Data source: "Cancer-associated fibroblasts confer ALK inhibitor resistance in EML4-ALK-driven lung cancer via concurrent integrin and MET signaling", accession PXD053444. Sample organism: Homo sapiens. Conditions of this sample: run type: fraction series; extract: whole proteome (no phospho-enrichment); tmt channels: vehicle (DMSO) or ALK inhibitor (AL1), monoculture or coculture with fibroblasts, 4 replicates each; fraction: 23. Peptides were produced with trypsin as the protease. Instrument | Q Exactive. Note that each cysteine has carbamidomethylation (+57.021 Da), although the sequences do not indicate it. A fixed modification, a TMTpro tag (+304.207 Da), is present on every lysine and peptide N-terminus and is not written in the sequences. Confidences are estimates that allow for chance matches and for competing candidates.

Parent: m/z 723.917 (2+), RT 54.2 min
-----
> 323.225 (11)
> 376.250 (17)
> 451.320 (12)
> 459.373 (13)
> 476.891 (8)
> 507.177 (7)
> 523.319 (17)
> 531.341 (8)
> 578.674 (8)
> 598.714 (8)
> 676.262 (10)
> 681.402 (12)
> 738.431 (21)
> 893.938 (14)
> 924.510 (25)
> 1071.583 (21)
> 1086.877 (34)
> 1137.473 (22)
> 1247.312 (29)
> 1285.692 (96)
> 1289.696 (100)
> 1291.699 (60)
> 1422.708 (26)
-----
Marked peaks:
mz,ion
451.320,y1+ +K
738.431,y4+ +GTE
924.510,y5+ +W
1071.583,y6+ +F
376.250,b1+ +A
523.319,b2+ +F
Matches: {"AFWGTEK": "very strong"}
Mods: only the fixed ones | Elemental formula: C56[13C]14H105N11[15N]4O17 | Backbone bonds with an ion: 4 of 6 | Protein match: Sterile alpha motif domain-containing protein 9 (SAMD9, Q5K651) | Order not fixed by the main ion series: G4-E6